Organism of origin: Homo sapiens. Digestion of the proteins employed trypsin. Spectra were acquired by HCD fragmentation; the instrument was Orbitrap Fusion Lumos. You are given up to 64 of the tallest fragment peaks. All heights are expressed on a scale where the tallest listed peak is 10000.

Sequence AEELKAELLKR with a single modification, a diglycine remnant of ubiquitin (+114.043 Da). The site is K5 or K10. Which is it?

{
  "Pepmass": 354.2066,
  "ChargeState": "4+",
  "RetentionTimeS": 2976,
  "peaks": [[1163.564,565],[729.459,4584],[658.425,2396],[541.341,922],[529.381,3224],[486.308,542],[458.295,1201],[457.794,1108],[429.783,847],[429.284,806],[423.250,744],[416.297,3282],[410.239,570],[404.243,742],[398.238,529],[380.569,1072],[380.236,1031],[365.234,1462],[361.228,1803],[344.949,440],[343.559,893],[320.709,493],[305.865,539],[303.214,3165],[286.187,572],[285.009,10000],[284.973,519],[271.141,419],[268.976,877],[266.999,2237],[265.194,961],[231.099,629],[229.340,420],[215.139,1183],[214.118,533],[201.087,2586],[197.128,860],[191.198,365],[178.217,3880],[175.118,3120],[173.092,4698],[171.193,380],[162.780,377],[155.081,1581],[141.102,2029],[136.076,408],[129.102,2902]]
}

It is K5, and not K10, that fits y3 at 416.297, y4 at 529.381 and y6 at 729.459. The peptide is AEELK[GG]AELLKR, with the modification on K5.

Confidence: confident
Peak annotations: [(175.118, "y1"), (303.214, "y2"), (416.297, "y3"), (529.381, "y4"), (265.194, "y4++"), (658.425, "y5"), (729.459, "y6"), (365.234, "y6++"), (201.087, "b2"), (286.187, "y2-NH3"), (320.709, "y5-H2O++"), (173.092, "a2")]